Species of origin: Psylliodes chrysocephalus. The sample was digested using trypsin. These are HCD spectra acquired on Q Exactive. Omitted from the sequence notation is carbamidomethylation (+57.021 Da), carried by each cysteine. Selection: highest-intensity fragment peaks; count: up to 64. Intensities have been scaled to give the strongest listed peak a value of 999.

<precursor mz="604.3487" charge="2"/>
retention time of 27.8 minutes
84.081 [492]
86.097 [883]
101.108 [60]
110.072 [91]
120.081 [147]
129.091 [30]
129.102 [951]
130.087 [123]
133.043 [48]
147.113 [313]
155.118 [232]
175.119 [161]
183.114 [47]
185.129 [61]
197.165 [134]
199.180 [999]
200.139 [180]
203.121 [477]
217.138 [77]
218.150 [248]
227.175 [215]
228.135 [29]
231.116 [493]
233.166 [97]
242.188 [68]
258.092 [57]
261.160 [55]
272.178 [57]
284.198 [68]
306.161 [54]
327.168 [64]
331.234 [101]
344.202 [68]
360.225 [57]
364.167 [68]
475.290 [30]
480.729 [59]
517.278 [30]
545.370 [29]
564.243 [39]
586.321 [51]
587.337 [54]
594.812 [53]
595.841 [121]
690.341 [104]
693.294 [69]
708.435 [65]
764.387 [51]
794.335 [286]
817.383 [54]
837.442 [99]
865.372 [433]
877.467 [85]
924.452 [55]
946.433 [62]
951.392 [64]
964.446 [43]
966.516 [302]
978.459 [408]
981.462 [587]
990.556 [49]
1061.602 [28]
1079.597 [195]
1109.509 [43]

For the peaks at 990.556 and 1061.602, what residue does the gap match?
Here the gap is 71.046, a match for alanine (A) with its residue mass of 71.037.

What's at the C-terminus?
Lysine, written K.

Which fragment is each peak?
84.081 K-NH3 immonium
86.097 L/I immonium
101.108 a1
129.102 y1-H2O
130.087 y1-NH3
147.113 y1
200.139 y2-H2O
218.150 y2
242.188 b2
331.234 y3
545.370 y5
595.841 prec-NH3++
708.435 y6
764.387 b6
877.467 b7
966.516 y8
990.556 b8
1061.602 b9
1079.597 y9

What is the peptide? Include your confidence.
KIEEYTLLAK
Probability: 99%
Likely co-fragmented peptide: VMIATEEEMR (2+), giving y1 175.119, b2 231.116, y2 306.161, b3 344.202, y4 564.243, y5 693.294, y6 794.335, y7 865.372, y8 978.459